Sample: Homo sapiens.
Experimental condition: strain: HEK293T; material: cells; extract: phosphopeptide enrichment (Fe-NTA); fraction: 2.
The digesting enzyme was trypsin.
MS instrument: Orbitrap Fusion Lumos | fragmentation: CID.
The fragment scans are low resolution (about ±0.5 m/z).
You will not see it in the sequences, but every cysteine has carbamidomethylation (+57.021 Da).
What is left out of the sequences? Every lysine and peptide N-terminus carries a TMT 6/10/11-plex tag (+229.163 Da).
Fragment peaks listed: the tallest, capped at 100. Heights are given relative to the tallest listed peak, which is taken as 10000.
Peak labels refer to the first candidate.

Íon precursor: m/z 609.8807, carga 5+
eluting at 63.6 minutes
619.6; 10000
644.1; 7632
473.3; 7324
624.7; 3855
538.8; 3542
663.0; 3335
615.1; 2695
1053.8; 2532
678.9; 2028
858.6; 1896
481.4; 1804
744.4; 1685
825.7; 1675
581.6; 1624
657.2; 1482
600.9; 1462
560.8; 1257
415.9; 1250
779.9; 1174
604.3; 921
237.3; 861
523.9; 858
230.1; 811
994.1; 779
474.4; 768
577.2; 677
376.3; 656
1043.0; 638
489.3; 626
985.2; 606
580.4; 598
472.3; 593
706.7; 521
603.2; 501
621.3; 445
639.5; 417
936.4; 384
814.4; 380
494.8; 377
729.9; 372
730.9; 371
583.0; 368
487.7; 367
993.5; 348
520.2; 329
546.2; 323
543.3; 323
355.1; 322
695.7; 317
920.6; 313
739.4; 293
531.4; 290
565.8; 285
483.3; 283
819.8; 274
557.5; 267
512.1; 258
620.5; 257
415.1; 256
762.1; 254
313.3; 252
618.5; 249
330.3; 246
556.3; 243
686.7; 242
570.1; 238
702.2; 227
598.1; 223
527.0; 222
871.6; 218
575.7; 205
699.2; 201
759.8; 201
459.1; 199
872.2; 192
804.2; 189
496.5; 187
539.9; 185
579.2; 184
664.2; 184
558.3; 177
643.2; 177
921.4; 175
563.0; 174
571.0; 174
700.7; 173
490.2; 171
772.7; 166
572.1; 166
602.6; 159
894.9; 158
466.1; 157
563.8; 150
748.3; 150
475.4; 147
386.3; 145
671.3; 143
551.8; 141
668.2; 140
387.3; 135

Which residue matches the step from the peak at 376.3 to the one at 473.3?
The residue matching the gap of 97.0 is proline (P), residue mass 97.1.

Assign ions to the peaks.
{"376.3": "y1 +K", "473.3": "y2 +P", "237.3": "y2++", "415.9": "y3++ +K", "481.4": "y4++ +M", "538.8": "y5++ +D", "678.9": "b10++", "1043.0": "b16++", "858.6": "b18+++ +MK", "814.4": "b13-H3PO4++", "936.4": "b15-H3PO4++", "994.1": "b16-H3PO4++", "744.4": "b11++ or y8++", "779.9": "b12++ or y9++", "474.4": "y2 M+1"}

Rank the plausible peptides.
EGPGEEHFEDMAS[Phospho]DEDMKPK
Confidence: secure

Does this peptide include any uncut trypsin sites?
No site was missed.

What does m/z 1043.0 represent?
Peak at m/z 1043.0, assigned b16++: the first 16 residues (EGPGEEHFEDMASDED), charge 2+.

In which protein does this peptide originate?
AT-rich interactive domain-containing protein 3A (ARID3A, Q99856), residues 107 to 126.

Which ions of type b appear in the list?
b10, b16 and b18.